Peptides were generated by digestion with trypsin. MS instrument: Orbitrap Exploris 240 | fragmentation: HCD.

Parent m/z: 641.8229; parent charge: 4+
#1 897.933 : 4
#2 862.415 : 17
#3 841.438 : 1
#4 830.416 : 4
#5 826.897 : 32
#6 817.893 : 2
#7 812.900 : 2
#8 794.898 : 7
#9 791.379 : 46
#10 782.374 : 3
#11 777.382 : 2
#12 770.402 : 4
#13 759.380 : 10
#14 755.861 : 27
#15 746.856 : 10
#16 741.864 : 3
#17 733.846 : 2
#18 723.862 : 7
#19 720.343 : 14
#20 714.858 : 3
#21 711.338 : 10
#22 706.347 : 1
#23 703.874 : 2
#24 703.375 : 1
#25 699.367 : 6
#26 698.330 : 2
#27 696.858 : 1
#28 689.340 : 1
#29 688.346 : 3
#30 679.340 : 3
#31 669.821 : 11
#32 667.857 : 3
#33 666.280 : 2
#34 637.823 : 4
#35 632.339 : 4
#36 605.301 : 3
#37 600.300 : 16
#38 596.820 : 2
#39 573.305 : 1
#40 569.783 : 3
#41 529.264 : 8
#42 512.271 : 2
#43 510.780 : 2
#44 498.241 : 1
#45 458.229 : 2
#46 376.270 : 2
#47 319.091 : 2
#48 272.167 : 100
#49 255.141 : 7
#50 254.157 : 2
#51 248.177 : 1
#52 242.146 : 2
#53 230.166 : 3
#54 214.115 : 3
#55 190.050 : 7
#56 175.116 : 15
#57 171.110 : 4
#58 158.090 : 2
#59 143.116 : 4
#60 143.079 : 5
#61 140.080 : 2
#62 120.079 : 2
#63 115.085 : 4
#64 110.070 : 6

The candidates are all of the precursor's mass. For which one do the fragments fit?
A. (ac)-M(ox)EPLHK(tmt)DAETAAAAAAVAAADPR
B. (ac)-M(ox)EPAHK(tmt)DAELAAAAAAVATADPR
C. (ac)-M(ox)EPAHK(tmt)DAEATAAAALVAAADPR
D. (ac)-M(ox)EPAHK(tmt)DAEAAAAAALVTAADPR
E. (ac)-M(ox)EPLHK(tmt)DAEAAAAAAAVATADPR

Select A ((ac)-M(ox)EPLHK(tmt)DAETAAAAAAVAAADPR). Matches among the b and y ions: 22 for A, 6 for B, 9 for C, 8 for D and 10 for E.

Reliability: near certain, 99%
Annotation: 272.167 (y2); 791.379 (b12^2+); 826.897 (b13^2+); 755.861 (b11^2+); 862.415 (b14^2+); 600.300 (y6); 175.116 (y1); 720.343 (b10^2+); 669.821 (b9^2+); 711.338 (b10-18^2+); 746.856 (b11-18^2+); 529.264 (y5); 255.141 (y2-17); 190.050 (b1); 699.367 (y7); 110.070 (H immonium); 143.079 (int AA); 115.085 (int AA-28); 143.116 (int AV-28); 770.402 (y8); 897.933 (b15^2+); 171.110 (int AV); 782.374 (b12-18^2+); 605.301 (b8^2+); 230.166 (intact tag); 569.783 (b7^2+); 214.115 (int AAA); 679.340 (b18^3+); 254.157 (y2-18); 512.271 (b6^2+); 458.229 (y4); 158.090 (y1-17); 817.893 (b13-18^2+); 319.091 (b2); 666.280 (b5); 242.146 (int AAV); 841.438 (y9)